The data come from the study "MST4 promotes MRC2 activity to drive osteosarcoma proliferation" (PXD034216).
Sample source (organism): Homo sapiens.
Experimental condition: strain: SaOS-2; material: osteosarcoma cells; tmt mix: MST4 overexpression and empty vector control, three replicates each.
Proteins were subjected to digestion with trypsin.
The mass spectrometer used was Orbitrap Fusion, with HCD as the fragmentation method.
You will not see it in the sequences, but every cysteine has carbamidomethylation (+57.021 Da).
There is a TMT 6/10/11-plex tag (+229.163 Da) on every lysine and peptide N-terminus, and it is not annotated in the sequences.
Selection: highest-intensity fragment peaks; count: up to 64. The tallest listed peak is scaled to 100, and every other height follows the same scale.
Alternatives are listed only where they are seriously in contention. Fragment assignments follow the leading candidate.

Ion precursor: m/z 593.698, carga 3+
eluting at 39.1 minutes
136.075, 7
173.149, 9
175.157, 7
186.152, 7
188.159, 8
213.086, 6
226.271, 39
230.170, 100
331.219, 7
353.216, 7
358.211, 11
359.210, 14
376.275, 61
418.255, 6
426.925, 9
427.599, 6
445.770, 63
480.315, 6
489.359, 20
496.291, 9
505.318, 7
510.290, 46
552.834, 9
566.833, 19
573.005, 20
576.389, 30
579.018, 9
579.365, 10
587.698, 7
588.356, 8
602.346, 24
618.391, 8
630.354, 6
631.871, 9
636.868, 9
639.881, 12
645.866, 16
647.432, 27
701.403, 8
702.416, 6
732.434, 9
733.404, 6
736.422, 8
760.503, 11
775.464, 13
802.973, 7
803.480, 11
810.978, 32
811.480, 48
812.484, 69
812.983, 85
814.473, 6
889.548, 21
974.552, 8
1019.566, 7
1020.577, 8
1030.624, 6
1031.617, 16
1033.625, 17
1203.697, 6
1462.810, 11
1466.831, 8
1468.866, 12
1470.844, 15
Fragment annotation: 376.275 y1 +K | 489.359 y2 +L | 576.389 y3 +S | 647.432 y4 +A | 760.503 y5 +L | 889.548 y6 +E | 418.255 b2 +ST | 445.770 b4++ +KD | 1019.566 b5 +E | 510.290 b5++ | 566.833 b6++ +L | 1203.697 b7 +A | 602.346 b7++ | 645.866 b8++ +S | 702.416 b9++ +L | 636.868 b8-H2O++ | 587.698 precursor-H2O+++ | 230.170 cleaved tag | 1020.577 b5 isotope
Best candidate: STKDELASLK
Estimated confidence: firm, 99%
Also possible: -
Formula: C70[13C]12H142N15[15N]3O24
Calculated mass: 1778.0758 Da
Intensity explained: 43%
Bonds covered: 7 of 9
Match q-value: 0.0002
Protein: Isoform 2 of Liprin-beta-1 (PPFIBP1, Q86W92-2)
Protein positions: 230-239
Organism: Homo sapiens
Precursor neutral mass: 1778.072 Da
Residues the ladder does not order: S1-T2, K3-D4